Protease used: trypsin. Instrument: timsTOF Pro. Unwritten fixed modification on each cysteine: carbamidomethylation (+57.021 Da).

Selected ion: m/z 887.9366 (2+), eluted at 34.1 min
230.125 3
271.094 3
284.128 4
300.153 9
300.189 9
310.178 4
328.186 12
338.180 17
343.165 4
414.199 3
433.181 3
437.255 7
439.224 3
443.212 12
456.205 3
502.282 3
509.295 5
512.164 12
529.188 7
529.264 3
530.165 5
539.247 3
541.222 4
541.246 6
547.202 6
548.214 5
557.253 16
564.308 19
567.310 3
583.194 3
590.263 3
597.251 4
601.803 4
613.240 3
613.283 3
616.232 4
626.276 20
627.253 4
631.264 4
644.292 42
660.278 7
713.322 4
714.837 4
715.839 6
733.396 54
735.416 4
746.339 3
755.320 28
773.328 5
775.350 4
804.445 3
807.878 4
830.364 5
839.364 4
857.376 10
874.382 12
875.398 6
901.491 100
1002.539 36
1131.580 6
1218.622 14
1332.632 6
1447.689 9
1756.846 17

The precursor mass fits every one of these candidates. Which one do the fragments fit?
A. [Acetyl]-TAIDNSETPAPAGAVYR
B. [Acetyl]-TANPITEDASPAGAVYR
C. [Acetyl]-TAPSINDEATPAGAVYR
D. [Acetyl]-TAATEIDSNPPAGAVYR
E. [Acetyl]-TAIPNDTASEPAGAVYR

[Acetyl]-TAIDNSETPAPAGAVYR, listed as A. The matched b and y ions number 16 for A, 3 for B, 3 for C, 3 for D and 5 for E.

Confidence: 99%
Marked peaks: int(AID) = 300.153 | a(3) = 300.189 | b(3)-H2O = 310.178 | b(3) = 328.186 | y(2) = 338.180 | int(AIDN) = 414.199 | y(3) = 437.255 | b(4) = 443.212 | a(5) = 529.264 | b(5)-H2O = 539.247 | b(5) = 557.253 | b(6)-H2O = 626.276 | b(6)-NH3 = 627.253 | b(6) = 644.292 | y(14)-NH3++ = 715.839 | y(7) = 733.396 | b(7)-H2O = 755.320 | b(7) = 773.328 | y(8) = 804.445 | y(16)-NH3++ = 807.878 | b(8) = 874.382 | y(9) = 901.491 | y(10) = 1002.539 | y(11) = 1131.580 | y(12) = 1218.622 | y(13) = 1332.632 | y(14) = 1447.689